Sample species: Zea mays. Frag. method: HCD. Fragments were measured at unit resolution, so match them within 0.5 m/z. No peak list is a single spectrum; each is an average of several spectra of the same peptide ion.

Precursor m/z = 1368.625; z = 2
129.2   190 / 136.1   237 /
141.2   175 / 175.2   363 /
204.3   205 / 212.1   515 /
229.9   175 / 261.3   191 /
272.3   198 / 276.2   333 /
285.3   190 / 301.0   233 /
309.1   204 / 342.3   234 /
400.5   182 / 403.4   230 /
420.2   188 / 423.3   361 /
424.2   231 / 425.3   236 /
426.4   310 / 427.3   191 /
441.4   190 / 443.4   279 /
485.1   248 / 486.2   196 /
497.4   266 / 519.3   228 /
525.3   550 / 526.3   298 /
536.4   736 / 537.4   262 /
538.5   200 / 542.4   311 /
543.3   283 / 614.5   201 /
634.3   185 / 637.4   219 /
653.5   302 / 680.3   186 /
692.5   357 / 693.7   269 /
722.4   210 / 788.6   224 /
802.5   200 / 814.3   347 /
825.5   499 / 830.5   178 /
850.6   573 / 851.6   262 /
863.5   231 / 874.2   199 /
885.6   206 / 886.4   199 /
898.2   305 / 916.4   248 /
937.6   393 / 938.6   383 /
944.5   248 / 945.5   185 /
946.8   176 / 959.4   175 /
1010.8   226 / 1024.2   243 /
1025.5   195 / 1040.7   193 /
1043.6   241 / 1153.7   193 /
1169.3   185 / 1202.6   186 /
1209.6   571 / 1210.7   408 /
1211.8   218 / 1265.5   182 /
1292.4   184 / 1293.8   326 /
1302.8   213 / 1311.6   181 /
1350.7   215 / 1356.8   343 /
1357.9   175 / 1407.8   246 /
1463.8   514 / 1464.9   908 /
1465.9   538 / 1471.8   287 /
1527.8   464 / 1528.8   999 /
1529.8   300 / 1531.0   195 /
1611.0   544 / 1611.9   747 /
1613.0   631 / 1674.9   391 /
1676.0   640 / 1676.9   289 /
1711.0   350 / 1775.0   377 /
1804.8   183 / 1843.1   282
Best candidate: GTAVN[Deamidated]VQC[Carbamidomethyl]MVFGNM[Oxidation]GN[Deamidated]TSGTGVLFTR
Match probability: 35%
Lower-ranked matches: GTAVN[Deamidated]VQC[Carbamidomethyl]MVFGN[Deamidated]M[Oxidation]GNTSGTGVLFTR (confidence 30%); GTAVNVQ[Deamidated]C[Carbamidomethyl]MVFGNM[Oxidation]GN[Deamidated]TSGTGVLFTR (confidence 15%); GTAVNVQ[Deamidated]C[Carbamidomethyl]MVFGN[Deamidated]M[Oxidation]GNTSGTGVLFTR (confidence 15%)
Too few site-determining ions to place the modification firmly.
Peak assignments, assuming the first: 141.2 = b2-18, 175.2 = y1, 276.2 = y2, 423.3 = y3, 426.4 = b5-18, 525.3 = b6-18, 536.4 = y4, 537.4 = y4 isotope, 653.5 = b7-18, 692.5 = y6, 850.6 = y8, 851.6 = y8 isotope, 937.6 = y9, 944.5 = b9-18, 1043.6 = b10-18, 1153.7 = y11, 1210.7 = y12, 1211.8 = y12 isotope, 1265.5 = b12, 1471.8 = y14, 1528.8 = y15, 1529.8 = y15 isotope, 1676.0 = y16, 1676.9 = y16 isotope, 1775.0 = y17